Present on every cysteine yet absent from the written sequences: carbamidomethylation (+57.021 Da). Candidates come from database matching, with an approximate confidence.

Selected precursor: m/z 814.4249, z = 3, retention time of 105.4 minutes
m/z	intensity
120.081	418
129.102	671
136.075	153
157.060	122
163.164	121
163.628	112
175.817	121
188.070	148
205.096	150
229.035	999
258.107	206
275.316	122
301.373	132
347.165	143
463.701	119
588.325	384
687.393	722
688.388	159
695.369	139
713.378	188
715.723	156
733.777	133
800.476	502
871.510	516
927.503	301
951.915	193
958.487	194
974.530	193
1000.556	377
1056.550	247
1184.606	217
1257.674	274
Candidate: KIDLENTLEQEQEALVNRLW [firm]
PTMs: none
Molecular formula: C107H173N29O36
Mass error: -2.8 ppm
Matched intensity: 49%
Bonds covered: 10 of 19
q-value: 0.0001
Protein: Coiled-coil domain-containing protein 6 (CCDC6, Q16204)
Assigned peaks:
y1	205.096
internal EQ	258.107
y4	588.325
y5	687.393
b6-H2O	695.369
b6	713.378
y6	800.476
y7	871.510
b8	927.503
y8	1000.556
b9	1056.550
b10	1184.606
y10	1257.674

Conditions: The sample was prepared from Homo sapiens. Digestion of the proteins employed Lys-N. Acquisition details: instrument Orbitrap Eclipse, fragmentation HCD.